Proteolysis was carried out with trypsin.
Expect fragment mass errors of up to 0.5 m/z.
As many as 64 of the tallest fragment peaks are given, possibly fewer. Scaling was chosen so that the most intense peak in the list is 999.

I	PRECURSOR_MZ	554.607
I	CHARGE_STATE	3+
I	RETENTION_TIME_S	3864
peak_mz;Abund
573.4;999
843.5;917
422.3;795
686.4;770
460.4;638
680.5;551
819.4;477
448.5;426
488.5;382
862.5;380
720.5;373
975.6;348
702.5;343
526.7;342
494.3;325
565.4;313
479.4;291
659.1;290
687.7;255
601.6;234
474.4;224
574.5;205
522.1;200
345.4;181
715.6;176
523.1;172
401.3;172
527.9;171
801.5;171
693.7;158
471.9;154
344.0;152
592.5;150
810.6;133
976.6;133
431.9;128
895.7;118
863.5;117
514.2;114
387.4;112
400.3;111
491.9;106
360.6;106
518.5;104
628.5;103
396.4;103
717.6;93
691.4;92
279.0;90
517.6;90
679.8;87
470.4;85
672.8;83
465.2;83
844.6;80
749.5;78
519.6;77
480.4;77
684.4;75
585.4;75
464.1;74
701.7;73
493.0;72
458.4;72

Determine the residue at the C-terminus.
Lysine (K)

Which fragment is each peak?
[(401.3, "b7-18^2"), (422.3, "y7^2"), (471.9, "y8^2"), (491.9, "b8^2"), (494.3, "y4"), (518.5, "b4"), (565.4, "y5"), (680.5, "y6"), (684.4, "y12-18^2"), (693.7, "y12^2"), (720.5, "b6"), (749.5, "b13-18^2"), (801.5, "b7-18"), (819.4, "b7"), (843.5, "y7"), (844.6, "y7 isotope")]

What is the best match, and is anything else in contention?
LYIQDSVYDAFAEK
Certainty: high

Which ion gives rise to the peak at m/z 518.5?
The peak at m/z 518.5 belongs to b4, i.e. the first 4 residues (LYIQ), charge 1+.

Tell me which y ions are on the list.
y4, y5, y6, y7, y8 and y12.